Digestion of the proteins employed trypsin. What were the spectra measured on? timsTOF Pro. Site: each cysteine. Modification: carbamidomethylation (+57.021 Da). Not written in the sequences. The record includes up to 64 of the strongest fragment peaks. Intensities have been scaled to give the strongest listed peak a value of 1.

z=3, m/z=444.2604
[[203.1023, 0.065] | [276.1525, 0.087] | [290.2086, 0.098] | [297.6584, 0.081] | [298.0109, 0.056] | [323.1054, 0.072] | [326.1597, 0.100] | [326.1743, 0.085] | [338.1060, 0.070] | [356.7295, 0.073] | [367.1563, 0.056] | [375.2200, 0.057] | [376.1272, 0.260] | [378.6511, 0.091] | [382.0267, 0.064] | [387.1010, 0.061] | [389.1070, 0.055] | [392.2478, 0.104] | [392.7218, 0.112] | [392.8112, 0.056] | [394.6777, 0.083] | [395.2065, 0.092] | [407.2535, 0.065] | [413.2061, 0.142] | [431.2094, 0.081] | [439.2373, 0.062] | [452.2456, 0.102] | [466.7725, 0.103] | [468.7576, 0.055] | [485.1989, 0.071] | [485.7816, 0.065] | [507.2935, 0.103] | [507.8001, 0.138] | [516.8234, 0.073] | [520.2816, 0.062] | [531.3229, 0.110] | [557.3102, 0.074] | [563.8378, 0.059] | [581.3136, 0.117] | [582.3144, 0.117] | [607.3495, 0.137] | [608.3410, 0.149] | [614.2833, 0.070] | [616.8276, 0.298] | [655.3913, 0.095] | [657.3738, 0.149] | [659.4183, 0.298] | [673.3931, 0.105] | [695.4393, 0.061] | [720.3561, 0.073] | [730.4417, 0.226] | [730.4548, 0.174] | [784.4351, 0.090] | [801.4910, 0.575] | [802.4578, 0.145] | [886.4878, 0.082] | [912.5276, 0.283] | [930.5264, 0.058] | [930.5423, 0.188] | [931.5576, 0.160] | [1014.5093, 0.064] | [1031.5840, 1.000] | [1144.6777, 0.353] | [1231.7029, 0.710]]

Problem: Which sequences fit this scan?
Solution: VSLTEAAKRVEK 99%

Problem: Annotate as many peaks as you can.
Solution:
  276.15 y2
  375.22 y3
  531.32 y4
  659.42 y5
  730.45 y6
  801.49 y7
  930.54 y8
  1031.58 y9
  1144.68 y10
  1231.70 y11
  356.73 y6-18^2+
  392.25 y7-18^2+
  912.53 y8-18
  507.29 y9-18^2+
  563.84 y10-18^2+
  607.35 y11-18^2+
  431.21 internal-SLTE

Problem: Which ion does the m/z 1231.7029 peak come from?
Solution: m/z 1231.7029 = y11; the last 11 residues (SLTEAAKRVEK), charge 1+.

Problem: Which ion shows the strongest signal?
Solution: The peak at m/z 1031.5840 is y9: the last 9 residues (TEAAKRVEK), charge 1+.

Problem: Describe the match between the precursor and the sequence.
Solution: Theoretical m/z = 444.2611, thus error = -1.7 ppm.